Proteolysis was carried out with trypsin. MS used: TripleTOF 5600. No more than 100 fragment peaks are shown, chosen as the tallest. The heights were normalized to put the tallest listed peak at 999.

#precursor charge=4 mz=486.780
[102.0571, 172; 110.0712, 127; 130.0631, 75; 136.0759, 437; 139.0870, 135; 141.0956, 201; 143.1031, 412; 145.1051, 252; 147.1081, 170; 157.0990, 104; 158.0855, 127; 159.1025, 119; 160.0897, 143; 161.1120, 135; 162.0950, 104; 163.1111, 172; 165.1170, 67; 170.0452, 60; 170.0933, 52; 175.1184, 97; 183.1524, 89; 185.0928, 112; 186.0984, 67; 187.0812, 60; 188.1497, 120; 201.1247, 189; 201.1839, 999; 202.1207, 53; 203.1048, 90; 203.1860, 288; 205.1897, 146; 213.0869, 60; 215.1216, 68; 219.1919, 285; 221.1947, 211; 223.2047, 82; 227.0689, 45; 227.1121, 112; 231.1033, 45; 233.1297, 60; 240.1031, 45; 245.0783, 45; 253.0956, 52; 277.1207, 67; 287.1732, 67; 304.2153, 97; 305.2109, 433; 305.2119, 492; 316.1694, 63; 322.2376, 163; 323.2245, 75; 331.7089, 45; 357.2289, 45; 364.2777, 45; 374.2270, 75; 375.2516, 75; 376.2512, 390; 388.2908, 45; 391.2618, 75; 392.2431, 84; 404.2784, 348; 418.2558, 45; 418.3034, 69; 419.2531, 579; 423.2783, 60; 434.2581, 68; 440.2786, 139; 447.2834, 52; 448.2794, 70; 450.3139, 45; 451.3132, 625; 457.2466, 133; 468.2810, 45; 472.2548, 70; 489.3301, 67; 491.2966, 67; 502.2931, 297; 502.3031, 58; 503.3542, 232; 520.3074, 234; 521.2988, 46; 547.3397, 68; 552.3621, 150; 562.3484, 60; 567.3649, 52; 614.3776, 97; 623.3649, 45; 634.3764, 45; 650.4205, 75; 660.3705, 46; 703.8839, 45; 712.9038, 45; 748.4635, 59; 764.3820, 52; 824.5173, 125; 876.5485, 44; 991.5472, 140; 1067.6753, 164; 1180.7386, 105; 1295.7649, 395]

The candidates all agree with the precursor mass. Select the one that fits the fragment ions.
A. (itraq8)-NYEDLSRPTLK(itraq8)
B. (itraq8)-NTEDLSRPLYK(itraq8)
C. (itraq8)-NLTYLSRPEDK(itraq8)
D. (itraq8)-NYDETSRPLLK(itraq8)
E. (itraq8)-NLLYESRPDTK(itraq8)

B.

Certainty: secure
Marked peaks:
- y1, 451.31
- b1, 419.25
- cleaved tag, 305.21
- Imm-Y, 136.08
- y8, 1295.76
- b2-H2O, 502.29
- b2, 520.31
- y4, 824.52
- y7, 1180.74
- y2, 614.38
- a1, 391.26
- b4, 764.38
- y9^2, 712.90